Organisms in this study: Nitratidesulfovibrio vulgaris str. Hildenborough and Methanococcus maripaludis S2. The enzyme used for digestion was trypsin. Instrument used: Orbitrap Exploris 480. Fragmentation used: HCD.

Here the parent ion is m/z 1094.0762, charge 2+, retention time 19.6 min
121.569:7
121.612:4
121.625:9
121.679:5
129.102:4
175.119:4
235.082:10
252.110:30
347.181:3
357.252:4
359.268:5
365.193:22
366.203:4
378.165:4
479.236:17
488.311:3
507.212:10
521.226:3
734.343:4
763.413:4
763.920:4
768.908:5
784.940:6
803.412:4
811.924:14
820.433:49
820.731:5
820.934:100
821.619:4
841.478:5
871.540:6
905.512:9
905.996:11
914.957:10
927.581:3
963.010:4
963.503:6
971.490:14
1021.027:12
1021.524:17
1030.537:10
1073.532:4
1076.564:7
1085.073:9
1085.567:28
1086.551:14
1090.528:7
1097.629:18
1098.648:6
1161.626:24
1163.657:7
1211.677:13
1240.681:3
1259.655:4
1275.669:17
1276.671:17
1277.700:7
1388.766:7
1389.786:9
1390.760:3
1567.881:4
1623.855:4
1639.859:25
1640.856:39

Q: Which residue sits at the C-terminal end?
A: K, lysine.

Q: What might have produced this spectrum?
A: VYDEINNKNPENRIEIVK
Confidence in the match: confident, 99%

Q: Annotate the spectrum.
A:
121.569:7 ?
121.612:4 ?
121.625:9 ?
121.679:5 ?
129.102:4 y1-H2O+
175.119:4 ?
235.082:10 ?
252.110:30 ?
347.181:3 ?
357.252:4 ?
359.268:5 y3+
365.193:22 ?
366.203:4 ?
378.165:4 b3+
479.236:17 ?
488.311:3 y4+
507.212:10 b4+
521.226:3 int(YDEI)
734.343:4 b6+
763.413:4 ?
763.920:4 ?
768.908:5 ?
784.940:6 ?
803.412:4 ?
811.924:14 ?
820.433:49 ?
820.731:5 ?
820.934:100 ?
821.619:4 ?
841.478:5 ?
871.540:6 y7+
905.512:9 y15++
905.996:11 ?
914.957:10 b15++
927.581:3 ?
963.010:4 y16++
963.503:6 y16++ isotope
971.490:14 b16++
1021.027:12 b17++
1021.524:17 b17++ isotope
1030.537:10 ?
1073.532:4 ?
1076.564:7 ?
1085.073:9 p-H2O++
1085.567:28 p-NH3++
1086.551:14 ?
1090.528:7 b9+
1097.629:18 y9+
1098.648:6 ?
1161.626:24 ?
1163.657:7 ?
1211.677:13 y10+
1240.681:3 ?
1259.655:4 ?
1275.669:17 ?
1276.671:17 ?
1277.700:7 ?
1388.766:7 ?
1389.786:9 ?
1390.760:3 ?
1567.881:4 y13+
1623.855:4 ?
1639.859:25 ?
1640.856:39 ?

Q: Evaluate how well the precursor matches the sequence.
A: The m/z should be 1094.0738 in theory, so the error is +2.1 ppm.

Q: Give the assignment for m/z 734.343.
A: The ion at m/z 734.343 is b6+, corresponding to the first 6 residues (VYDEIN), charge 1+.

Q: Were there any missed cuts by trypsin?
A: Total missed: 2 (after K8 and R13).